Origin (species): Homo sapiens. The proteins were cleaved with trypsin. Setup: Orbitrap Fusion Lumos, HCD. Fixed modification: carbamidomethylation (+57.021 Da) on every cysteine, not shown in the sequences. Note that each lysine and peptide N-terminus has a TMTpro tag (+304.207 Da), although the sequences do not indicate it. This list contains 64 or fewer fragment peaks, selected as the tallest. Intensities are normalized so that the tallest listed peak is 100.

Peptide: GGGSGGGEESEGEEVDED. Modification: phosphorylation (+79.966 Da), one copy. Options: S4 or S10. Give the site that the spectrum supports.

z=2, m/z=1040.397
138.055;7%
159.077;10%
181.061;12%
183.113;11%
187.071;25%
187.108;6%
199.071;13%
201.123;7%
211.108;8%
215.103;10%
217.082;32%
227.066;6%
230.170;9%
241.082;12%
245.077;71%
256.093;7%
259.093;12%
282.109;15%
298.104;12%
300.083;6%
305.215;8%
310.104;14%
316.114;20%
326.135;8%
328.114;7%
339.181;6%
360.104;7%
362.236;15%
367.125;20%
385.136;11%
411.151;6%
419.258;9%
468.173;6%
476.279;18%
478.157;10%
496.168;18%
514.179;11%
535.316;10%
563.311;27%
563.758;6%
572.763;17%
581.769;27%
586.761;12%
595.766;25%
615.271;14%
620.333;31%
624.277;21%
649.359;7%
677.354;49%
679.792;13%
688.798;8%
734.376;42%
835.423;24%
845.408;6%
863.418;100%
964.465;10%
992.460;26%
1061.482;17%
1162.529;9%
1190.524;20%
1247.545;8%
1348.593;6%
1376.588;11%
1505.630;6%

b6 at 677.354, b7 at 734.376 and b8 at 863.418 will fit S10 but will not fit S4. The modification is on S10: GGGSGGGEES[Phospho]EGEEVDED.

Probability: 99%
Annotated peaks:
863.418 b8
245.077 y2-H2O
677.354 b6
734.376 b7
620.333 b5
563.311 b4
992.460 b9
187.071 internal GE
835.423 a8
1190.524 b11-H3PO4
316.114 internal GEE
476.279 b3
1061.482 b10-H3PO4
362.236 b1
241.082 internal EE-H2O
298.104 internal GEE-H2O
259.093 internal EE
1376.588 b13-H3PO4
535.316 a4
215.103 internal VD
964.465 a9
159.077 internal GE-CO
419.258 b2
1247.545 b12-H3PO4
305.215 tag ion
360.104 y3-H2O
649.359 a6
1505.630 b14-H3PO4
845.408 b8-H2O
187.108 internal VD-CO